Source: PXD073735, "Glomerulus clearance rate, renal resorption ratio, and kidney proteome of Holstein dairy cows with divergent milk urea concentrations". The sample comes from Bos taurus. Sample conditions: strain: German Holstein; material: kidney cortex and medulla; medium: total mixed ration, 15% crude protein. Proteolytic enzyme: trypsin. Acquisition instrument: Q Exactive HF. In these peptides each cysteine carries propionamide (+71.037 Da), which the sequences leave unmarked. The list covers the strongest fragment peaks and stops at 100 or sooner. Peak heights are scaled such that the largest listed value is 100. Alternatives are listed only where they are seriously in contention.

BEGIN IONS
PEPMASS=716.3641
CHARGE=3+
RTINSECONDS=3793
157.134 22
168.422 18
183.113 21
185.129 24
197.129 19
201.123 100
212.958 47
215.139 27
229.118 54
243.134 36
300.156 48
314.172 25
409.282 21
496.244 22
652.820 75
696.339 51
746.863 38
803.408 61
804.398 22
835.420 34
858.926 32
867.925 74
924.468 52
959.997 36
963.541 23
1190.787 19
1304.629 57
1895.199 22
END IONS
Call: EVALEITSPEDKPEISFDK
Match confidence: 0.99
Could also be: none close
Calculated monoisotopic mass: 2146.0681 Da; Explained intensity: 79%; Cleavages seen: 9 of 18; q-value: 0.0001; Species: Bos taurus; Measured neutral mass: 2146.070 Da
Marked peaks: int(AL-CO) at 157.134 | int(AL) at 185.129 | int(IT-H2O) at 197.129 | a2+ at 201.123 | int(IT) at 215.139 | b2+ at 229.118 | int(LE) at 243.134 | b3+ at 300.156 | int(ALE) at 314.172 | y4+ at 496.244 | y11++ at 652.820 | y12++ at 696.339 | y13++ at 746.863 | y14++ at 803.408 | y7+ at 835.420 | y15-H2O++ at 858.926 | y15++ at 867.925 | y16++ at 924.468 | y11+ at 1304.629